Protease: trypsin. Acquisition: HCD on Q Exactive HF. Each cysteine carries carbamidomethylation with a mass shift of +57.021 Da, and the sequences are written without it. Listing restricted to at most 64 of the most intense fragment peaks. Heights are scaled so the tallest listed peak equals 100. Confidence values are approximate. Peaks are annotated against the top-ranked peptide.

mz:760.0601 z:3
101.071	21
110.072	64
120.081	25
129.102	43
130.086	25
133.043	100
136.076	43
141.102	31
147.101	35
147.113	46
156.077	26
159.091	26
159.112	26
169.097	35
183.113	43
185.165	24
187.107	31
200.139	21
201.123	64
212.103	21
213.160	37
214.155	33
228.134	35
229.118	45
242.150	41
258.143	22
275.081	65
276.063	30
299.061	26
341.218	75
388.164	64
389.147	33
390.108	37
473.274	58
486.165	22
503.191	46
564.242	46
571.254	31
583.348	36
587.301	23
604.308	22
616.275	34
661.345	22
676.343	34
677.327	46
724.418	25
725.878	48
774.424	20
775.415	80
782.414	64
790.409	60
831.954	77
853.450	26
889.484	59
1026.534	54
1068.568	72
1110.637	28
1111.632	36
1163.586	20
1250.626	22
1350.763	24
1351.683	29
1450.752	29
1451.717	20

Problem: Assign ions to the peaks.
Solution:
133.04 immonium C(cam)
775.42 y_13++
831.95 y_14++
341.22 int(NLL)
275.08 int(CN)
110.07 immonium H
201.12 a_2+
388.16 int(CNL)
790.41 y_6+
889.48 y_7+
1026.53 y_8+
725.88 y_12++
503.19 b_4+
677.33 y_5+
147.11 y_1+
564.24 y_4+
229.12 b_2+
129.10 y_1-H2O+
390.11 int(DCN)
213.16 int(LV)
228.13 int(NL)
676.34 y_11++
616.28 b_5+
389.15 b_3+
276.06 int(DC)
1351.68 y_11+
1450.75 y_12+
130.09 y_1-NH3+
185.17 int(LV-CO)
486.17 b_4-NH3+
1250.63 y_10+
258.14 y_2-H2O+
101.07 immonium Q
200.14 int(NL-CO)
1163.59 y_9+

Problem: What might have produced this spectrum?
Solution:
1) LDCNLLVVTSHHVILCQEK - very strong